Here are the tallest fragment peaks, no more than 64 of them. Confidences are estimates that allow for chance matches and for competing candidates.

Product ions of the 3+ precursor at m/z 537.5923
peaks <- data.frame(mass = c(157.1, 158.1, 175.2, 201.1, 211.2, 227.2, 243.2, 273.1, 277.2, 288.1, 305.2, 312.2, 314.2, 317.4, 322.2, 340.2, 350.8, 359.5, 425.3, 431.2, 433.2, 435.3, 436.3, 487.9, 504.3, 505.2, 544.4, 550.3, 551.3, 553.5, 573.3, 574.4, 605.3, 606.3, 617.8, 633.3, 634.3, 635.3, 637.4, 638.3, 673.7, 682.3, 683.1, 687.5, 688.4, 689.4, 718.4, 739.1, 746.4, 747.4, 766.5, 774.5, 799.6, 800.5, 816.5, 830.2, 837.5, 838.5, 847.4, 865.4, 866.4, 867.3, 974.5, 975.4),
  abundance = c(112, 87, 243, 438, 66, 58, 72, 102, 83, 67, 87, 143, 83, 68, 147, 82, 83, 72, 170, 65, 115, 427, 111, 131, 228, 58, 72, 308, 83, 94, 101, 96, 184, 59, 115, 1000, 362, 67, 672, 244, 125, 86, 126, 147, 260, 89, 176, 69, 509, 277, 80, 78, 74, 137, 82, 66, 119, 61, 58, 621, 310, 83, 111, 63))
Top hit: ARFEELC(nem)SDLFR - 99%
PTMs: N-ethylmaleimide on C7; Elemental formula: C71H107N19O22S; Calculated monoisotopic mass: 1609.7559 Da; Bond coverage: 8 of 11; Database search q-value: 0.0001
Assigned peaks: {"175.2": "y1", "322.2": "y2", "435.3": "y3", "550.3": "y4", "637.4": "y5", "865.4": "y6", "433.2": "y6++", "504.3": "b4", "633.3": "b5", "317.4": "b5++", "746.4": "b6", "974.5": "b7", "487.9": "b7++", "157.1": "y1-H2O", "305.2": "y2-NH3", "847.4": "y6-H2O", "211.2": "b2-NH3", "605.3": "a5", "436.3": "y3 iso1", "505.2": "b4 iso1", "551.3": "y4 iso1", "634.3": "b5 iso1", "638.3": "y5 iso1", "747.4": "b6 iso1", "866.4": "y6 iso1", "975.4": "b7 iso1"}

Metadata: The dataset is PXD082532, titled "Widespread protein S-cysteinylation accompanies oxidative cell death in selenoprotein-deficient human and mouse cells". The study's record names Homo sapiens and Mus musculus. Recorded for this sample: extract: in-gel tryptic digest. The digest was prepared with trypsin. Precursors were fragmented using HCD; instrument: Orbitrap Fusion Lumos. Fragment tolerance: 0.5 m/z.